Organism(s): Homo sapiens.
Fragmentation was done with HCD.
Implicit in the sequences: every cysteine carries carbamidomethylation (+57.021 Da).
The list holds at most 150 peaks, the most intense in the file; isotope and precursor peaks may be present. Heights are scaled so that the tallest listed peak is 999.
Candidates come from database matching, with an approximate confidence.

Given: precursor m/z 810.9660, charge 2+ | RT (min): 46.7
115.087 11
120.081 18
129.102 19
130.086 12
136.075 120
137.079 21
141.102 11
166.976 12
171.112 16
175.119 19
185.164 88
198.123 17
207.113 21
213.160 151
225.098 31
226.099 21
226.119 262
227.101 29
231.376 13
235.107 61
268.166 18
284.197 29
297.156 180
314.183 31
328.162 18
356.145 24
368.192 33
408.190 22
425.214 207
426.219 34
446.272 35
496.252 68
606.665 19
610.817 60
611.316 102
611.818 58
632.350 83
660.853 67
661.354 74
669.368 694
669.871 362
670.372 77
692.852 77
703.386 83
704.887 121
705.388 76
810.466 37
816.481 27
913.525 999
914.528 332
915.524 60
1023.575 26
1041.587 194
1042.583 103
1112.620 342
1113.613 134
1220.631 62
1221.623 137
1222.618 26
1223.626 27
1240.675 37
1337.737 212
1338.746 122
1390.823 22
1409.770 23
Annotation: 175.119 y1, 446.272 y4, 632.350 y5, 703.386 y6, 816.481 y7, 913.525 y8, 1041.587 y9, 1112.620 y10, 1240.675 y11, 1337.737 y12, 669.368 y12^2+, 704.887 y13^2+, 213.160 b2, 284.197 b3, 1023.575 y9-H2O, 660.853 y12-NH3^2+, 185.164 a2, 198.123 int PQ-CO, 226.119 int PQ, 297.156 int APQ, 328.162 int QAQ, 368.192 int APQA, 425.214 int PQAQ, 426.219 int PQAQ M+1, 661.354 y12-NH3^2+ M+1, 669.871 y12^2+ M+1, 670.372 y12^2+ M+2, 705.388 y13^2+ M+1, 914.528 y8 M+1, 915.524 y8 M+2, 1042.583 y9 M+1, 1338.746 y12 M+1
Call: VLAPQAQPIAWASLR
How sure: firm, 99%
PTMs: none
Calculated mass: 1619.9148 Da
Error: +1.7 ppm
Share of listed intensity explained: 79%
Protein match: Zinc finger protein SNAI1 (SNAI1, O95863)
Location: 64-78
Taxon: Homo sapiens
Neutral mass: 1619.917 Da